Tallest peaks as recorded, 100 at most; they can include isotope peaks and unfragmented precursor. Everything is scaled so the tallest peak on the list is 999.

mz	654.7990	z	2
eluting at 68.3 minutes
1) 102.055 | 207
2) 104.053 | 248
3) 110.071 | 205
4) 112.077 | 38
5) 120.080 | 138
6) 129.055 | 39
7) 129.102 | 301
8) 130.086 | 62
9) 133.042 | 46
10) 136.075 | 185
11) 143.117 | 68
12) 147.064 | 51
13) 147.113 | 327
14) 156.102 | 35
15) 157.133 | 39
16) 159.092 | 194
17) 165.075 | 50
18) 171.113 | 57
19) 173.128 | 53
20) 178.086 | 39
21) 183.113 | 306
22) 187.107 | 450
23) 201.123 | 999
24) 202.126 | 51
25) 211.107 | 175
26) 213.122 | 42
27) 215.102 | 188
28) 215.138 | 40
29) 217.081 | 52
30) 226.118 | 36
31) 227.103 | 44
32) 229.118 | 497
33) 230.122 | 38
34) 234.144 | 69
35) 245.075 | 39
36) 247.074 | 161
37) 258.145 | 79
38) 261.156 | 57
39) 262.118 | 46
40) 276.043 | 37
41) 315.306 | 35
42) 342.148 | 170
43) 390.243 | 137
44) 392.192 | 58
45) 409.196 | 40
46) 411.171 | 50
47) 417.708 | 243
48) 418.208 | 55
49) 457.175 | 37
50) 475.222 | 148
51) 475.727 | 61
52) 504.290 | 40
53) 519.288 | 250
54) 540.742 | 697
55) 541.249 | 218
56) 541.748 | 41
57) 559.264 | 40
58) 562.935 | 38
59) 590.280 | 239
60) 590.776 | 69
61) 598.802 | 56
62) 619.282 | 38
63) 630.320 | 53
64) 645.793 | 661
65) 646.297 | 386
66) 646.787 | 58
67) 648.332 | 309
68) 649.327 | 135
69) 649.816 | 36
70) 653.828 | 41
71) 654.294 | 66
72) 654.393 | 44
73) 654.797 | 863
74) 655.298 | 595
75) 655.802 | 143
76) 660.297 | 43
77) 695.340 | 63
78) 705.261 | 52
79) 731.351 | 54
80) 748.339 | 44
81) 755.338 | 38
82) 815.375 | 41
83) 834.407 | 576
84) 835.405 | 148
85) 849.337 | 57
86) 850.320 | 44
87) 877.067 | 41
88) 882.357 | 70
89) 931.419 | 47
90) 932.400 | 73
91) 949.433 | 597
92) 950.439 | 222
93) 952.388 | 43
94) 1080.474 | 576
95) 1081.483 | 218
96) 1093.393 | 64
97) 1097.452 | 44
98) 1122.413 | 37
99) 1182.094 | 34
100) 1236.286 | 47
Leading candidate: EVMDWEERSK (prob. 99%)
PTMs: none; Molecular formula: C55H85N15O20S; Calculated monoisotopic mass: 1307.5816 Da; Backbone bonds with an ion: 9 of 9; From protein: Mitogen-activated protein kinase 9 (MAPK9, P45984); Location: 359-368; Species: Homo sapiens; Order not shown by the fragments: none
Matched peaks:
102.055	a1
104.053	Imm-M
129.102	y1-H2O
130.086	y1-NH3
147.113	y1
159.092	Imm-W
201.123	a2
202.126	a2 isotope
211.107	b2-H2O
229.118	b2
230.122	b2 isotope
234.144	y2
247.074	int MD
342.148	b3-H2O
390.243	y3
409.196	y6-NH3^2
417.708	y6^2
418.208	y6^2 isotope
457.175	b4-H2O
475.222	y7^2
475.727	y7^2 isotope
519.288	y4
540.742	y8^2
590.280	y9^2
590.776	y9^2 isotope
630.320	y5-H2O
645.793	parent-H2O^2
646.297	parent-H2O^2 isotope
648.332	y5
654.797	parent^2
655.298	parent^2 isotope
655.802	parent^2 2nd isotope
834.407	y6
835.405	y6 isotope
931.419	y7-H2O
949.433	y7
950.439	y7 isotope
1080.474	y8
1081.483	y8 isotope

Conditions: Organism: Homo sapiens. Sample details: material: colorectal tissue, microdissected cells (FFPE); clinical group: adenoma. Enzyme: trypsin. The experiment used HCD for fragmentation.